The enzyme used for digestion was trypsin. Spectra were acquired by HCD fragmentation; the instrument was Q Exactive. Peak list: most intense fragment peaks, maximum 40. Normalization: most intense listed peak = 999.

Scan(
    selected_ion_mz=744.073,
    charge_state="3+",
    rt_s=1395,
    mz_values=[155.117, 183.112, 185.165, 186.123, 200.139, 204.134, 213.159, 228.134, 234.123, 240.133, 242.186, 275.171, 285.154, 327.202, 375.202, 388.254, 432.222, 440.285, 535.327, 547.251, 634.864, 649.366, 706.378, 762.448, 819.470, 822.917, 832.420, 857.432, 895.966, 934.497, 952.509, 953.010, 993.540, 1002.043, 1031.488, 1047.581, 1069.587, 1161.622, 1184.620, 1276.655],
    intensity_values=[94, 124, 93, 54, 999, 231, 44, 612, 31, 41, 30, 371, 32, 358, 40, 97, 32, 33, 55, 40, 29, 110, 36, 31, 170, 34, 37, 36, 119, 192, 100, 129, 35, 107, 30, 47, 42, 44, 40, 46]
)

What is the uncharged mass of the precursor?
First m/z − 1.00728, then × 3: 2229.197 Da.

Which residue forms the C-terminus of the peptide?
Lysine, i.e. K.

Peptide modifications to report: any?
No modification to report.

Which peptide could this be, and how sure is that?
NIVIKEEKDNLDGLNFIAGK, confident

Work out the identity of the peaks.
204.134 y2, 275.171 y3, 388.254 y4, 535.327 y5, 649.366 y6, 762.448 y7, 819.470 y8, 934.497 y9, 1047.581 y10, 1161.622 y11, 1276.655 y12, 895.966 y16++, 952.509 y17++, 1002.043 y18++, 228.134 b2, 327.202 b3, 440.285 b4, 1069.587 b9, 706.378 b12++, 186.123 y2-H2O, 822.917 y15-H2O++, 200.139 a2, 185.165 int IV-CO, 213.159 int IV, 242.186 int IK, 285.154 int GLN, 375.202 int LNF, 432.222 int GLNF, 953.010 y17++ isotope